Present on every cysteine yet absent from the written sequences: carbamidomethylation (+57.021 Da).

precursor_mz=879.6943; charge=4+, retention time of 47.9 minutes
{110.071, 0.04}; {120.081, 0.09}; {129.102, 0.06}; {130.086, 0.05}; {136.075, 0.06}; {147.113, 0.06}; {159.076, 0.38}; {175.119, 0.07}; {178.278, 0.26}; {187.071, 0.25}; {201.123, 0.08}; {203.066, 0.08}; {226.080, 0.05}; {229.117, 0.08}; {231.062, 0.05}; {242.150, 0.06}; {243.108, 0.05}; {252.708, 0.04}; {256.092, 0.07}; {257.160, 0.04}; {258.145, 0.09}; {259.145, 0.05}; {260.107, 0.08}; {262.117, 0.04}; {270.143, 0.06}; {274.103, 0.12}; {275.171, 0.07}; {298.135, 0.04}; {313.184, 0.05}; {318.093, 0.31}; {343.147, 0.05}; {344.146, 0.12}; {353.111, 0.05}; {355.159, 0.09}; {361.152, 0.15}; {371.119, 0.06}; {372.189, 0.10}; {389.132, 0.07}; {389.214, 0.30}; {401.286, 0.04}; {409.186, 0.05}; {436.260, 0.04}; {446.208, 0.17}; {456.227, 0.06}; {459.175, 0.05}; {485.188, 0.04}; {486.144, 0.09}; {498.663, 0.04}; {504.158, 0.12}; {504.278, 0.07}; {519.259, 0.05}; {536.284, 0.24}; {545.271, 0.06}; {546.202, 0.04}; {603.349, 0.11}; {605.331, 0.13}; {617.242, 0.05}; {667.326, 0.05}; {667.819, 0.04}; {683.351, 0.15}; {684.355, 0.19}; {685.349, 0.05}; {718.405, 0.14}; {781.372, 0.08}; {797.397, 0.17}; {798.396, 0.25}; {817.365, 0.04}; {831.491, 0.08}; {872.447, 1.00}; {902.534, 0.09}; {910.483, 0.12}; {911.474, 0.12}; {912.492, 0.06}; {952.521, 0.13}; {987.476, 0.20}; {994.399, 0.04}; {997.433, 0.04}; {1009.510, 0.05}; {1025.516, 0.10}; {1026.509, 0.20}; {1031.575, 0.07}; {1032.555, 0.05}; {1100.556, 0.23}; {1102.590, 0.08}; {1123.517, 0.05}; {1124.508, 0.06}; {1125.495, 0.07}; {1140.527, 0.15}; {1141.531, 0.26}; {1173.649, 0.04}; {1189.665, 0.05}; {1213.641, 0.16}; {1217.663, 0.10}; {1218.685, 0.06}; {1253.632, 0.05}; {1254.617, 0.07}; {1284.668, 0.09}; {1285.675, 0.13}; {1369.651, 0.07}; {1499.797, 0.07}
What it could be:
1. LQALDRPASPPAPSGSQQGPEEEAAEALLTETVR, highly likely, 90%
Mods: none | Chemical formula: C149H243N43O55 | Intensity explained: 19% | Backbone bonds with an ion: 12 of 33 | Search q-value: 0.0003 | From protein: Neurosecretory protein VGF (VGF, O15240) | Residues: 87-120 | Organism: Homo sapiens | Observed mass: 3514.748 Da
Fragment ions: [(175.12, "y1"), (242.15, "b2"), (257.16, "y2-NH3"), (313.18, "b3"), (389.21, "b7-NH3++"), (504.28, "y4"), (605.33, "y5"), (718.41, "y6"), (831.49, "y7"), (902.53, "y8"), (952.52, "b9"), (1031.58, "y9"), (1032.56, "b10-NH3"), (1141.53, "y22-NH3++"), (1173.65, "y11"), (1189.67, "a12"), (1217.66, "b12"), (1284.67, "y12-H2O"), (1285.68, "y12-NH3")]

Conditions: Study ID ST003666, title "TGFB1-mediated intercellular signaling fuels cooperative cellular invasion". The sample originates from Homo sapiens. Experimental condition: material: conditioned medium; strain: leader subpopulation. Digestion of the proteins employed trypsin. These are HCD spectra acquired on Thermo Orbitrap Fusion Lumos Tribrid.